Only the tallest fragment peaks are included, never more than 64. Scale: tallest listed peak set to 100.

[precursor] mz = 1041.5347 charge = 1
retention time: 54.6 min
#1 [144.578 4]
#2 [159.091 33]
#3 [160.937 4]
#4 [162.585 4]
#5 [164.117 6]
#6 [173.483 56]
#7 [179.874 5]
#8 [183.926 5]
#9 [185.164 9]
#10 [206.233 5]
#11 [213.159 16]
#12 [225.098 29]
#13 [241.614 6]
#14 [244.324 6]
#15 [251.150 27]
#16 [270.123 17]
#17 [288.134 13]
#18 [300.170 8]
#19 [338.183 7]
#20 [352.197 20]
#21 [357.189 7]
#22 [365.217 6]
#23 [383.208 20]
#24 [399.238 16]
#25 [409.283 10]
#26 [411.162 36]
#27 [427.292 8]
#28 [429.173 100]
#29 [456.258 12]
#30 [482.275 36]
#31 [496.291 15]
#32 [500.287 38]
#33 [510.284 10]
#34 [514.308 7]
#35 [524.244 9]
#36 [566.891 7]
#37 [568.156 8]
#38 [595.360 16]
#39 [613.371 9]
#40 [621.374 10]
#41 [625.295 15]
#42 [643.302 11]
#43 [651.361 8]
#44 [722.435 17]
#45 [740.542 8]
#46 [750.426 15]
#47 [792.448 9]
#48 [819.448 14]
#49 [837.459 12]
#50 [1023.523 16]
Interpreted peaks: 429.17 [y4+], 643.30 [y6+], 213.16 [b2+], 399.24 [b3+], 500.29 [b4+], 613.37 [b5+], 750.43 [b6+], 837.46 [b7+], 411.16 [y4-H2O+], 524.24 [y5-H2O+], 625.30 [y6-H2O+], 482.28 [b4-H2O+], 595.36 [b5-H2O+], 819.45 [b7-H2O+], 185.16 [a2+], 722.44 [a6+], 1023.52 [precursor-H2O+], 225.10 [int HS], 251.15 [int LH], 270.12 [int WT-H2O], 288.13 [int WT], 300.17 [int LW], 338.18 [int LHS], 352.20 [int TLH], 159.09 [imm W]
Leading candidate: VLWTLHSEG 99%
Modifications: none | Theoretical neutral mass: 1040.5291 Da | Error: -1.6 ppm | Share of listed intensity explained: 69% | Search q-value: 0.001 | Source protein: Lysosomal acid lipase/cholesteryl ester hydrolase (LIPA, P38571) | Protein's organism: Homo sapiens | Precursor neutral mass: 1040.527 Da

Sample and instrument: In terms of species, the sample is from Homo sapiens. Conditions of this sample: run type: fraction series; strain: SK-N-MC expressing HLA-A*02:01; material: cells; health: Ewing sarcoma; treatment: untreated; extract: HLA class I peptides (bb7.2 immunoprecipitation); fraction: 10. No protease digestion was performed before the peptides were measured. The data come from Orbitrap Fusion.